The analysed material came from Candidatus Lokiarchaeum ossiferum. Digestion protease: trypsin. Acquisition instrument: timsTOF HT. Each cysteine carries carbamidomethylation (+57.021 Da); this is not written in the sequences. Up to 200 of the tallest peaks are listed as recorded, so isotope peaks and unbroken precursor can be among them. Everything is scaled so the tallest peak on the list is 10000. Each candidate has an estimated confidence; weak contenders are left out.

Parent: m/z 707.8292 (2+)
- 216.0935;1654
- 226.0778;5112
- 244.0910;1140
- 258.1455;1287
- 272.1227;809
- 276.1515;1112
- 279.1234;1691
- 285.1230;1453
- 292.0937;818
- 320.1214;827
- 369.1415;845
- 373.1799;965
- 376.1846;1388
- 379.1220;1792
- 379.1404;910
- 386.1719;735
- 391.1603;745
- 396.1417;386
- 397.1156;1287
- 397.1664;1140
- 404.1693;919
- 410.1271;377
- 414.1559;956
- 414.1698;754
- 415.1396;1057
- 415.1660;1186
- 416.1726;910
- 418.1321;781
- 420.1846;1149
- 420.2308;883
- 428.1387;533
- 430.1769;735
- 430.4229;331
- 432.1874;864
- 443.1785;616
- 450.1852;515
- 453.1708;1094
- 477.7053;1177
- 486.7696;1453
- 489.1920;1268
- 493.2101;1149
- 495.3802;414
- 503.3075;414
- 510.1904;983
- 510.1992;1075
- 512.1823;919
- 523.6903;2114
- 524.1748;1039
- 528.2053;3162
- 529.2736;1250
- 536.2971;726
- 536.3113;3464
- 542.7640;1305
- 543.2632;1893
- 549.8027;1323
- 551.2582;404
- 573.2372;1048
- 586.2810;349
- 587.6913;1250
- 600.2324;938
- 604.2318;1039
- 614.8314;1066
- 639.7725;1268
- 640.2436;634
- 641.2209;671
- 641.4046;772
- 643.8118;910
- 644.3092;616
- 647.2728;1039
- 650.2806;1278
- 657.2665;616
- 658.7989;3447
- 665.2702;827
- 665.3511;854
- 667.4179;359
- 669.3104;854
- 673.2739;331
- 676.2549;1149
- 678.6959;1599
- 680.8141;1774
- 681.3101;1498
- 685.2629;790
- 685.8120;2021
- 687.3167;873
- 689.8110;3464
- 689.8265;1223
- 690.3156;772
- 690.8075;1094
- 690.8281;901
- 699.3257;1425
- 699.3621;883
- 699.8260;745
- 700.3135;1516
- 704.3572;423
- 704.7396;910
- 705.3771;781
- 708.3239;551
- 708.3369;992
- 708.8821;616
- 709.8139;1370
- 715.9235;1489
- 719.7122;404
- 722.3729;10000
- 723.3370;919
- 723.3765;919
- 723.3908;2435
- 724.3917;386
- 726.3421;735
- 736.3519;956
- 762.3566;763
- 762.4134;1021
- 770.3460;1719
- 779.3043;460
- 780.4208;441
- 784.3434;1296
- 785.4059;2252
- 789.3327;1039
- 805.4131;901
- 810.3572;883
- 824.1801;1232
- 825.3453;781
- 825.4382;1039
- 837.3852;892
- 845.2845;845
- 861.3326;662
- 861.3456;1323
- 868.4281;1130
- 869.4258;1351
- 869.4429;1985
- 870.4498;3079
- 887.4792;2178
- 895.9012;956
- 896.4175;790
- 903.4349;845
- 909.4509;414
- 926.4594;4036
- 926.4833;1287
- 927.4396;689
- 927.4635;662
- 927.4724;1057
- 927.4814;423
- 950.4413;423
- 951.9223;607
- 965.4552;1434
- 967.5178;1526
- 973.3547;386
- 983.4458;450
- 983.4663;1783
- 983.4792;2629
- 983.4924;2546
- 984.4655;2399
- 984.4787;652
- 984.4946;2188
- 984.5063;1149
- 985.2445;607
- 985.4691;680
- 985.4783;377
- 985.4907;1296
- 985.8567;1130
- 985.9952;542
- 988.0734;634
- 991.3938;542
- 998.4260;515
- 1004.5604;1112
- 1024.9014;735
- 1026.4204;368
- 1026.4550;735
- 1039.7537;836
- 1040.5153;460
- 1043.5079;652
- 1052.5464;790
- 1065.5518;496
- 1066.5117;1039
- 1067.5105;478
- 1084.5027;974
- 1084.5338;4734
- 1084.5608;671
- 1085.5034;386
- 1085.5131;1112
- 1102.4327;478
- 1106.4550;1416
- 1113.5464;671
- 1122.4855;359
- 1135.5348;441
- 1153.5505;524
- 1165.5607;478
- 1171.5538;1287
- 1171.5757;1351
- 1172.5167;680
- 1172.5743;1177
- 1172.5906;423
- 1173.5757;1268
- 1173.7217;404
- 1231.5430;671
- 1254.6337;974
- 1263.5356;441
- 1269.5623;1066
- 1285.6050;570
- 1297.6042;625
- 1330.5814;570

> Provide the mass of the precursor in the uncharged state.
1413.644 Da, obtained as 2 × (m/z − 1.00728).

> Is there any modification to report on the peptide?
No, nothing to report.

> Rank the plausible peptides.
ENSTGGFGEFLEK (confident, 99%)

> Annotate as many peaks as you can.
m/z 216.0935: a2
m/z 226.0778: b2-H2O
m/z 244.0910: b2
m/z 258.1455: y2-H2O
m/z 276.1515: y2
m/z 391.1603: int. GFGE
m/z 414.1559: b4-H2O
m/z 415.1396: b4-NH3
m/z 489.1920: b5
m/z 528.2053: b6-H2O
m/z 536.3113: y4
m/z 542.7640: y10^2
m/z 586.2810: y11^2
m/z 665.3511: y5
m/z 676.2549: b7-NH3
m/z 699.3257: p-NH3^2
m/z 699.8260: p-NH3^2 M+1
m/z 704.3572: y6-H2O
m/z 722.3729: y6
m/z 723.3765: y6 M+1
m/z 861.3456: b9-H2O
m/z 869.4429: y7
m/z 926.4594: y8
m/z 927.4635: y8 M+1
m/z 965.4552: y9-H2O
m/z 983.4792: y9
m/z 984.4787: y9 M+1
m/z 1026.4204: b10
m/z 1066.5117: y10-H2O
m/z 1067.5105: y10-H2O M+1
m/z 1084.5338: y10
m/z 1122.4855: b11-NH3
m/z 1153.5505: y11-H2O
m/z 1171.5538: y11
m/z 1285.6050: y12

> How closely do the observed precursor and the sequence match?
The error is +1.9 ppm, given a calculated m/z of 707.8279.